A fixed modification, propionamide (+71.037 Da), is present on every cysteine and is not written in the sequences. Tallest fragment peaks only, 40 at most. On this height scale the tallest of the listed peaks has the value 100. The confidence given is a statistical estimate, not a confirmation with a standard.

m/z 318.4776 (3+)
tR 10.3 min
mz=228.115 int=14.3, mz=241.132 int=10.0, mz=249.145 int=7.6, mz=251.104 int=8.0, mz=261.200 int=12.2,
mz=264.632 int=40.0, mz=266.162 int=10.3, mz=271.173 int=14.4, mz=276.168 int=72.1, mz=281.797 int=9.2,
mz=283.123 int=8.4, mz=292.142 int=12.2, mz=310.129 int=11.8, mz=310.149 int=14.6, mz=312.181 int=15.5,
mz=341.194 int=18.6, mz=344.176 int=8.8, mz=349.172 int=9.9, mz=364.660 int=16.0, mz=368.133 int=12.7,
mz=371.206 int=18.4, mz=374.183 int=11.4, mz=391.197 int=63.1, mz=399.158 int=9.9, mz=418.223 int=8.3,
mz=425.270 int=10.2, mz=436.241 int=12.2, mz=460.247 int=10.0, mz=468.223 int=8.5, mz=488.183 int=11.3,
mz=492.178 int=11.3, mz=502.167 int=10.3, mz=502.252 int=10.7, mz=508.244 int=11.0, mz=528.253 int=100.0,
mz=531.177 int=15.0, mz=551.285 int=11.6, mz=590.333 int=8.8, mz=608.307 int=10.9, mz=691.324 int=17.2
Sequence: FDYHDTR, 98%
PTMs: none
Error: +7.4 ppm
Explained intensity: 42%
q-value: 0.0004
Precursor neutral mass: 952.411 Da
Cleavage: one end was not made by the enzyme
Order taken from the database: F1-D2, T6-R7
Peak assignments: 276.168 y2 | 391.197 y3 | 528.253 y4 | 264.632 y4(2+) | 691.324 y5

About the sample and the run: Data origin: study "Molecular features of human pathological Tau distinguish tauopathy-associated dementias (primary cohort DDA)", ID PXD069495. The sample was prepared from Homo sapiens. Enzyme: trypsin. For these measurements the instrument was timsTOF Pro.